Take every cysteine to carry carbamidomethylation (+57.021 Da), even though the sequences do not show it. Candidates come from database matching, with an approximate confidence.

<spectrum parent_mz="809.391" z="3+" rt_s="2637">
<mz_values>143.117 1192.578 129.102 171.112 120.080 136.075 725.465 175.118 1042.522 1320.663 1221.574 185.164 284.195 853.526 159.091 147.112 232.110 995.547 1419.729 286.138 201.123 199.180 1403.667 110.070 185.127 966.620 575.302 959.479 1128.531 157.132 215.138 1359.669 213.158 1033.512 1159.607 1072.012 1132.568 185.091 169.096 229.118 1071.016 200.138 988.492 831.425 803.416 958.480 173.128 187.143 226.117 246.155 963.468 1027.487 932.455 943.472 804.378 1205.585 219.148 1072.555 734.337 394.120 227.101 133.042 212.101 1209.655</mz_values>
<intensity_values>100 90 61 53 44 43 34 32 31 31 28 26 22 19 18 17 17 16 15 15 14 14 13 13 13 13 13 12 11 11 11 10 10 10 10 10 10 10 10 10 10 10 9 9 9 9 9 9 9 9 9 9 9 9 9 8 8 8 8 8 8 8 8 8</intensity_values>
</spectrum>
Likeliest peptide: GLDSGADDYLVKPYELDELSAR [probable, 90%]
Modified residues: none
Formula: C106H164N26O39
Share of listed intensity explained: 41%
Bonds covered: 12 of 21
Measured neutral mass: 2425.151 Da
Residues whose order the peaks leave open: G1-L2, G5-A6, D7-L10, P13-Y14, L16-D17, E18-S20
Peak annotations:
175.118: y1
246.155: y2
575.302: y5
803.416: y7
932.455: y8
1192.578: y10
1320.663: y11
1419.729: y12
963.468: y16^2+
1027.487: y18^2+
1071.016: y19^2+
1128.531: y20^2+
171.112: b2
286.138: b3
143.117: a2
394.120: internal DDY
136.075: imm(Y)

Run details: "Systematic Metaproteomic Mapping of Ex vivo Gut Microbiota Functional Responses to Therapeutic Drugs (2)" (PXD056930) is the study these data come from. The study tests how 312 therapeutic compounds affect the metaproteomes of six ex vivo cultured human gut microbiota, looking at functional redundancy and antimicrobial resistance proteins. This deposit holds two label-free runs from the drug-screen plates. Conditions of this sample: organism: human gut metagenome; material: feces (ex vivo cultured gut microbiota). Protease: trypsin. Acquisition details: instrument Orbitrap Exploris 480, fragmentation HCD.